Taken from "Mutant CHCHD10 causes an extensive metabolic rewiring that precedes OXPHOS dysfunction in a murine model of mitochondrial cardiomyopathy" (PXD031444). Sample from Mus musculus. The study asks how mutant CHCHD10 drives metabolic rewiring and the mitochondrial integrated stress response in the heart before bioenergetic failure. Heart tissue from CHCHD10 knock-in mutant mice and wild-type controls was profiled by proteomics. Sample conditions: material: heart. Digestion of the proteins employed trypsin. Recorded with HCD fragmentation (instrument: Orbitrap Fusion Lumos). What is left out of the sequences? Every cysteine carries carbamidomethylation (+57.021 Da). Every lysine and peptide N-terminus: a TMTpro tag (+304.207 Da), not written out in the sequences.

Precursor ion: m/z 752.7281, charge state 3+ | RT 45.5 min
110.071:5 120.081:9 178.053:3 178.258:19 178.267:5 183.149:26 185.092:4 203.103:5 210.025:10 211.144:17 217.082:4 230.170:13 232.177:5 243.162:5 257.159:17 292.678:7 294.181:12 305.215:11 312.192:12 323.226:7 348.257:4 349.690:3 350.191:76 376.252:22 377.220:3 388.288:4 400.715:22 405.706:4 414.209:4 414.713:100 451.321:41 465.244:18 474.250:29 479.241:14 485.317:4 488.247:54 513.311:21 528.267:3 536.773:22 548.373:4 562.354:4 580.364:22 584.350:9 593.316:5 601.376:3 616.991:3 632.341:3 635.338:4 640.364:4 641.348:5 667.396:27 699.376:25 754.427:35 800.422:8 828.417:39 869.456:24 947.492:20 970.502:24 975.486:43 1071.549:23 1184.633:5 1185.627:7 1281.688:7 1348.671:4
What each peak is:
* 451.321 = y1 +K
* 580.364 = y2 +E
* 667.396 = y3 +S
* 754.427 = y4 +S
* 869.456 = y5 +D
* 970.502 = y6 +T
* 1071.549 = y7 +T
* 1184.633 = y8 +L
* 1281.688 = y9 +P
* 641.348 = y9²⁺
* 376.252 = b1 +A
* 513.311 = b2 +H
* 257.159 = b2²⁺
* 584.350 = b3 +A
* 292.678 = b3²⁺
* 699.376 = b4 +D
* 350.191 = b4²⁺
* 828.417 = b5 +E
* 414.713 = b5²⁺
* 975.486 = b6 +F
* 488.247 = b6²⁺
* 536.773 = b7²⁺ +P
* 1185.627 = b8 +L
* 593.316 = b8²⁺
* 562.354 = y2-H2O
* 632.341 = y9-H2O²⁺
* 405.706 = b5-H2O²⁺
* 479.241 = b6-H2O²⁺
* 348.257 = a1
* 485.317 = a2
* 800.422 = a5
* 947.492 = a6
* 183.149 = internal-PL-CO
* 185.092 = internal-TT-H2O
* 203.103 = internal-TT
* 211.144 = internal-PL
* 217.082 = internal-TD
* 294.181 = internal-PLT-H2O
* 312.192 = internal-PLT
* 528.267 = internal-PLTTD
* 110.071 = H immonium
* 120.081 = F immonium
* 305.215 = tag ion
Best candidate: AHADEFPLTTDSSEK
Match confidence: almost certain, 99%
Precursor mass error: +2.6 ppm
Matched intensity: 83%
Backbone bonds with an ion: 14 of 14
Source protein: Metalloreductase STEAP4 (Steap4, Q923B6)
Neutral mass: 2255.162 Da
Order taken from the database: none